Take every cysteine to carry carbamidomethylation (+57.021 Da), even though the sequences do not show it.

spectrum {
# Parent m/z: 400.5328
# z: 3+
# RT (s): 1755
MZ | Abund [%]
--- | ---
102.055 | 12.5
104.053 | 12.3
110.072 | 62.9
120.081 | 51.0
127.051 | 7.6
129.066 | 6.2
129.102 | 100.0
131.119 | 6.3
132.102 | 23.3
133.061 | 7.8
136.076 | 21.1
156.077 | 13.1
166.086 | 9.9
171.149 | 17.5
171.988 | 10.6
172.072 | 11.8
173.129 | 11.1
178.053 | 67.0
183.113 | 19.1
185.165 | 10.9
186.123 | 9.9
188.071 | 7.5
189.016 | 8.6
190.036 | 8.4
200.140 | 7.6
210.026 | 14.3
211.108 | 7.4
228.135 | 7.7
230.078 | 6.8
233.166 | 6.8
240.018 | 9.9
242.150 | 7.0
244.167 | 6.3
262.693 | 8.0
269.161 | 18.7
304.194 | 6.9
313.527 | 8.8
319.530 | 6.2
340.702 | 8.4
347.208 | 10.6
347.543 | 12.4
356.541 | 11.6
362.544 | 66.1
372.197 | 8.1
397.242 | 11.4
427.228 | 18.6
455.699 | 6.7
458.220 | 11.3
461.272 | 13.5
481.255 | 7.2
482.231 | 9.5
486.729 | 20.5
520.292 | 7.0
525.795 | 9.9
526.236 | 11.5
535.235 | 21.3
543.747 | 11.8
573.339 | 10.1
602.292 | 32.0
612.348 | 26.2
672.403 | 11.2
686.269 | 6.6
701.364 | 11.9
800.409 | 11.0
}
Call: LNGDGMGKGTHL
Posterior probability: 99%
Could also be: nothing close
PTMs: none
Monoisotopic mass: 1198.5765 Da
Error: +0.1 ppm
Intensity explained: 28%
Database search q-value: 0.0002
Source protein: TNF receptor-associated factor 3 (TRAF3, Q13114)
Neutral mass: 1198.577 Da
Order not fixed by the main ion series: G7-K8, G9-T10
Fragment matches:
110.072 → Imm-H
612.348 → y6+
132.102 → y1+
535.235 → y11-NH3++
486.729 → y10++
269.161 → y2+
427.228 → y4+
104.053 → Imm-M
543.747 → y11++
526.236 → b11-NH3++
458.220 → y9++
800.409 → y8+
372.197 → y7++
228.135 → b2+
200.140 → a2+
211.108 → b2-NH3+
230.078 → int(GDG)

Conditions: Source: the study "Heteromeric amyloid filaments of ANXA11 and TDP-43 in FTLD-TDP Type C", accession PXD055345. The sample derives from Homo sapiens. Sample details: material: prefrontal cortex, sarkosyl-insoluble filament extract; clinical group: FTLD-TDP type C; extract: sarkosyl-insoluble, chymotrypsin digest; fraction: 2. The proteins were cleaved with chymotrypsin. Recorded with HCD fragmentation (instrument: Q Exactive Plus).